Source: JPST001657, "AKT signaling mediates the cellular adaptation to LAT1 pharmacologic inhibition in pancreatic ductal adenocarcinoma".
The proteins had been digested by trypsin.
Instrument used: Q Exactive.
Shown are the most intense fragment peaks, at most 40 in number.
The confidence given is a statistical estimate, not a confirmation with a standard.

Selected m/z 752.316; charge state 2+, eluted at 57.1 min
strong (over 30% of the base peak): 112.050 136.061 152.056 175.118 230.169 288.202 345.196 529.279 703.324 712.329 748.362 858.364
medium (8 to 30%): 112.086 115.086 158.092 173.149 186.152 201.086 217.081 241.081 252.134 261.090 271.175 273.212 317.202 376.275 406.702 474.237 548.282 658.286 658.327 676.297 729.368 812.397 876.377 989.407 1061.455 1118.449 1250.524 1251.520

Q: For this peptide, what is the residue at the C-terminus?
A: Arginine, written R.

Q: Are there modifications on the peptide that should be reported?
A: Yes. Modification entry: a TMT 6/10/11-plex tag on the N-terminus and phosphorylation on S3.

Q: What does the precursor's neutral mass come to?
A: Applying (m/z − 1.00728) × 2 yields 1502.617 Da.

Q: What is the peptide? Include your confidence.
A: (+229.16)-DES(+79.97)DAEMELR
Reliability: 99%
Could also be: none

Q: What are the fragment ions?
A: Imm-R-NH3 112.086 | y1-NH3 158.092 | y1 175.118 | AE internal 201.086 | cleaved tag 230.169 | EM internal 261.090 | y2-NH3 271.175 | y2 288.202 | a1 317.202 | b1 345.196 | b2 474.237 | y4 548.282 | b4-H3PO4 658.286 | precursor-H3PO4++ 703.324 | y6 748.362 | b6-H3PO4 858.364 | b7-H3PO4 989.407 | y9-H3PO4 1061.455 | b8-H3PO4 1118.449